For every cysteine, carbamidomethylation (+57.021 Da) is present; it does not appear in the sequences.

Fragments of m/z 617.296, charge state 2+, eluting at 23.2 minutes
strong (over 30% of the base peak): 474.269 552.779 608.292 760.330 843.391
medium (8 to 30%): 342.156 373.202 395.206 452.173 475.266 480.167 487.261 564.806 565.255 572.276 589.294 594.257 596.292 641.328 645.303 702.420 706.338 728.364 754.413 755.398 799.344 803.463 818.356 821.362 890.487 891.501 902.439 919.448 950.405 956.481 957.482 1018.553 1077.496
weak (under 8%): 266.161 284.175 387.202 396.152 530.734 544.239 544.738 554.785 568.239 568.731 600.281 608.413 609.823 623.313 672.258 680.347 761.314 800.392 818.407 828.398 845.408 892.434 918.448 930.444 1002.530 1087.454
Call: [Gln->pyro-Glu]-QACHLLDEHK
Probability: 90%
Could also be: none close
Modified residues: cyclisation to pyroglutamate on the N-terminus
Elemental formula: C52H80N16O17S
Explained intensity: 31%
Bonds covered: 6 of 9
Neutral mass: 1232.577 Da
Order taken from the database: Q1-H4
Fragment annotation: {"y2-H2O": 266.161, "y2": 284.175, "y3-H2O": 395.206, "a4": 452.173, "b4": 480.167, "b9^2": 544.239, "b9^2 isotope": 544.738, "p-H2O^2": 608.292, "y5-H2O": 623.313, "y5": 641.328, "b6": 706.338, "y6": 754.413, "b7": 821.362, "b8": 950.405, "b9": 1087.454}

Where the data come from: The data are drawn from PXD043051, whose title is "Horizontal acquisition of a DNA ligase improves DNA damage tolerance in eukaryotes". The material is from Adineta vaga. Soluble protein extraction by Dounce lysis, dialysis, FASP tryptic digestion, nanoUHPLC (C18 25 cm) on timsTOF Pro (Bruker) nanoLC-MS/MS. Recorded for this sample: material: whole animal soluble protein extract. The peptides result from digestion with trypsin. Instrument: timsTOF Pro.